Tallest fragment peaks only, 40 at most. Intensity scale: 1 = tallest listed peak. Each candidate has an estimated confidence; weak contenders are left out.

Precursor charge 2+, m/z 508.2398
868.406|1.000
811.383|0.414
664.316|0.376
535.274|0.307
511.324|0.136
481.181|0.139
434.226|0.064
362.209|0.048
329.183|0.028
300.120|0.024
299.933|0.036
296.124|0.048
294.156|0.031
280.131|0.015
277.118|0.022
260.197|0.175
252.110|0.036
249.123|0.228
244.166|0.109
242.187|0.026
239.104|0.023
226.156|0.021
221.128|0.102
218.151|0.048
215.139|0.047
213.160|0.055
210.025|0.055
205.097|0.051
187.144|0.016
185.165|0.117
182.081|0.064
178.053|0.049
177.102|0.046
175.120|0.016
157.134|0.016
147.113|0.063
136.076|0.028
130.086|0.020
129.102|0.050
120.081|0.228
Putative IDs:
#1 FGFETSEAK: very high
Molecular formula: C46H66N10O16; Monoisotopic mass: 1014.4658 Da; Precursor error: -0.8 ppm; Explained intensity: 67%; Backbone bonds with an ion: 7 of 8; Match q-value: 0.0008; Protein match: Major vault protein (MVP, Q14764); Organism: Homo sapiens; Neutral mass: 1014.465 Da; Specificity: one end was not made by the enzyme; Residues the ladder does not order: S6-E7
Explained peaks: y8 = 868.406, y7 = 811.383, y6 = 664.316, y5 = 535.274, Imm-F = 120.081, internal FE-28 = 249.123, y4 = 434.226, y1 = 147.113, b2 = 205.097, y1-18 = 129.102, y2 = 218.151, a2 = 177.102, y3-18 = 329.183, internal FE = 277.118, y1-17 = 130.086

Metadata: Organism of origin: Homo sapiens. The peptides come from proteins digested with trypsin. The experiment used Q Exactive as its mass spectrometer.